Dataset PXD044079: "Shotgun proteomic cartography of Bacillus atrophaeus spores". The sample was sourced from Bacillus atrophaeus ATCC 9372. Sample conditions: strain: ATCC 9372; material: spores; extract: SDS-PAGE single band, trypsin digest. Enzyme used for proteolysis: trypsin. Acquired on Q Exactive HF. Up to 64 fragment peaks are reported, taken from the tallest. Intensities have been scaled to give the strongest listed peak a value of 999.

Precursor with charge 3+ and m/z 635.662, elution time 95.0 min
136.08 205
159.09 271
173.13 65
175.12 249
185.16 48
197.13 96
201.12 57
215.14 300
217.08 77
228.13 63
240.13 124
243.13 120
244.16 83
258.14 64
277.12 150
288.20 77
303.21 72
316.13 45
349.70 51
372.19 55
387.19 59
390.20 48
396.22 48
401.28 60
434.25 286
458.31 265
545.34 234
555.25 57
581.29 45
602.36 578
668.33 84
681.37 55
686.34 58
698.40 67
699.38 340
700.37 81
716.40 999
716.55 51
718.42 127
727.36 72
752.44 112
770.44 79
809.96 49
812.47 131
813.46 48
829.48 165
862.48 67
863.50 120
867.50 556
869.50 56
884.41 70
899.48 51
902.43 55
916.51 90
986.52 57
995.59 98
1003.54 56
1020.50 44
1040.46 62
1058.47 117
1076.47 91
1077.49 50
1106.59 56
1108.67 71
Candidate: EKEWLTDSSLNGSGLLR
Reliability: 99%
PTMs: none | Formula: C82H133N23O29 | Calculated monoisotopic mass: 1903.9640 Da | Protein: Metal-binding hydrolase (BATR1942_10710, A0ABM5LYQ9) | Residues: 81-97 | Precursor neutral mass: 1903.964 Da | Residues whose order the peaks leave open: E1-K2, W4-L5, T6-D7
Marked peaks: 175.12 -> y1 +R, 288.20 -> y2 +L, 401.28 -> y3 +L, 458.31 -> y4 +G, 545.34 -> y5 +S, 602.36 -> y6 +G, 716.40 -> y7 +N, 829.48 -> y8 +L, 916.51 -> y9 +S, 1003.54 -> y10 +S, 258.14 -> b2 +EK, 387.19 -> b3 +E, 686.34 -> b5 +WL, 902.43 -> b7 +TD, 1076.47 -> b9 +SS, 698.40 -> y7-H2O, 699.38 -> y7-NH3, 349.70 -> y7-H2O++, 812.47 -> y8-NH3, 899.48 -> y9-NH3, 986.52 -> y10-NH3, 240.13 -> b2-H2O, 555.25 -> b4-H2O, 668.33 -> b5-H2O, 884.41 -> b7-H2O, 1058.47 -> b9-H2O, 173.13 -> SL-CO internal, 197.13 -> LT-H2O internal, 201.12 -> SL internal, 215.14 -> LT internal, 217.08 -> TD internal, 228.13 -> LN internal, 316.13 -> EW internal, 372.19 -> SLNG internal, 159.09 -> Imm-W